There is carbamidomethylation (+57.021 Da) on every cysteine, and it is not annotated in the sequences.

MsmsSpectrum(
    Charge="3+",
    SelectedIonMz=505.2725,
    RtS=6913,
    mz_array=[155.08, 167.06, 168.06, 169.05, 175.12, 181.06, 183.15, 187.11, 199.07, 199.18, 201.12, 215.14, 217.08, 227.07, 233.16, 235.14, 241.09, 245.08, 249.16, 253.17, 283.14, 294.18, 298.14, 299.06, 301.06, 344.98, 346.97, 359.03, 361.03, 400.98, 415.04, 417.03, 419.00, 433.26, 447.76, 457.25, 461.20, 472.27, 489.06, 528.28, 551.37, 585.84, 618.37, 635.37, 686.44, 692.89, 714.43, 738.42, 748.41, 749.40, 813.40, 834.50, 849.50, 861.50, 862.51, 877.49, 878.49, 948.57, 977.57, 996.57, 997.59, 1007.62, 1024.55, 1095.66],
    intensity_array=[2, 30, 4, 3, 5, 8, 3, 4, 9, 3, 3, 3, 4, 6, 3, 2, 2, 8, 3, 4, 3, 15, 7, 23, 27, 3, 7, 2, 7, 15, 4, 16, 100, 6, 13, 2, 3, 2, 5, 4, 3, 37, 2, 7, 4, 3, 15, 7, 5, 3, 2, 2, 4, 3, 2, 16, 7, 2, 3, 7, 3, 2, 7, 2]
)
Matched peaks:
y2	294.18
y3	457.25
y4	528.28
y6	738.42
y7++	447.76
y8	1007.62
y9++	585.84
y10++	635.37
y11++	692.89
b2	245.08
y7-NH3	877.49
b2-H2O	227.07
a2	217.08
internal-YIR	433.26
Call: EDVYIRPIAYFK
Assignment confidence: 0.99
Modifications: none; Chemical formula: C73H108N16O19; Monoisotopic mass: 1512.7977 Da; Mass error: -1.3 ppm; Backbone bonds with an ion: 9 of 11; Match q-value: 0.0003; Protein: Probable branched-chain-amino-acid aminotransferase (ilvE, O67733); Position in protein: 97-108; Protein's organism: Aquifex aeolicus; Measured neutral mass: 1512.796 Da

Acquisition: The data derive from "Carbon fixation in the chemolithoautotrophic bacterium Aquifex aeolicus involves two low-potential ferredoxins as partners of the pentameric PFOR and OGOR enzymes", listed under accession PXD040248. Organism: Aquifex aeolicus. Recorded for this sample: strain: VF5; material: cells; medium: SME mineral medium with thiosulfate under H2/CO2; time: late exponential phase; extract: total protein extract (5% SDS), S-Trap digestion. Peptides were produced with trypsin as the protease. The instrument in this experiment was Q Exactive; ions were fragmented by HCD.